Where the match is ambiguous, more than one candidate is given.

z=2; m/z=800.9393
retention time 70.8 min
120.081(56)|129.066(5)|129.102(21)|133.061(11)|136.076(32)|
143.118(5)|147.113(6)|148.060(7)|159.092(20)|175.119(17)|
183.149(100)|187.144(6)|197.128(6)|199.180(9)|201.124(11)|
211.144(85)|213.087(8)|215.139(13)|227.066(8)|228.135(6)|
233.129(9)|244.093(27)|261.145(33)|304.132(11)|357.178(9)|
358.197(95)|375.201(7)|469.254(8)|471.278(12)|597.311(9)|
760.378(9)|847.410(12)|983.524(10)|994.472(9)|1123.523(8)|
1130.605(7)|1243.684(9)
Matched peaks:
| m/z | ion |
|---|---|
| 120.081 | imm. F |
| 148.060 | y1 |
| 159.092 | imm. W |
| 261.145 | y2 |
| 358.197 | y3 |
| 375.201 | int(NLF) |
| 471.278 | y4 |
| 983.524 | b9 |
| 1130.605 | b10 |
| 1243.684 | b11 |
Peptide: AKAEGLWNLFLPLE
Estimated probability: 80%
Precursor neutral mass: 1599.864 Da

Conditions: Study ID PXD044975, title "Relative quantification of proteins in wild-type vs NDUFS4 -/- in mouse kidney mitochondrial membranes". The specimen is from Mus musculus. Conditions of this sample: material: kidney mitochondrial membranes; genotype: wild type; health: healthy; time: age 4-5 weeks. Proteolytic enzyme: trypsin. Spectra from Q Exactive HF, fragmentation method HCD.